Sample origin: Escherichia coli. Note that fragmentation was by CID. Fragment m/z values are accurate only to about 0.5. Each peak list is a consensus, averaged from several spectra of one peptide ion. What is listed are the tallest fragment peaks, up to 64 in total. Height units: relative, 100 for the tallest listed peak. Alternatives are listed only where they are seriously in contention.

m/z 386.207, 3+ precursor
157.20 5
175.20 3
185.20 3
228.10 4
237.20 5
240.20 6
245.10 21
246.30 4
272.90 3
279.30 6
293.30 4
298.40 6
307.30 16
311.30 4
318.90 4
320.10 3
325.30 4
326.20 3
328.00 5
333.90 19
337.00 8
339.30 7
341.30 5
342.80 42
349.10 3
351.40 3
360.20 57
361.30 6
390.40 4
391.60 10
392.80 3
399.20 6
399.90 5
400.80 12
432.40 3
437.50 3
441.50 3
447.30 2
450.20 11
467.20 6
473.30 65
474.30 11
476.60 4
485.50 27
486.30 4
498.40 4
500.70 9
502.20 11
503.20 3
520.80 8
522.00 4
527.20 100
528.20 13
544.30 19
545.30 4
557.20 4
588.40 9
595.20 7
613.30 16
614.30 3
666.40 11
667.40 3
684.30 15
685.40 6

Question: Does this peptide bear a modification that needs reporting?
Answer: No, none.

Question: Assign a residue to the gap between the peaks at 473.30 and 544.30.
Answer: The gap amounts to 71.00; the matching residue is alanine (A) at residue mass 71.04.

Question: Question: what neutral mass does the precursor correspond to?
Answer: Mass (neutral) 1155.599 Da, computed as (m/z − 1.00728) × 3.

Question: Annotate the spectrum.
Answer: {"175.20": "y1", "360.20": "y3", "473.30": "y4", "544.30": "y5", "400.80": "y7 2+", "450.20": "y8 2+", "613.30": "b5", "307.30": "b5 2+", "684.30": "b6", "342.80": "b6 2+", "467.20": "b4-H2O", "333.90": "b6-H2O 2+", "361.30": "y3 iso1", "474.30": "y4 iso1", "545.30": "y5 iso1", "614.30": "b5 iso1", "685.40": "b6 iso1"}

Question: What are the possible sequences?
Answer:
1. EQVQQALNAR (0.99)

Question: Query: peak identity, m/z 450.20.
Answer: Assignment for m/z 450.20: y8 2+, i.e. the last 8 residues (VQQALNAR), charge 2+.

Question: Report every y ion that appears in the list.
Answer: y1, y3, y4, y5, y7 and y8.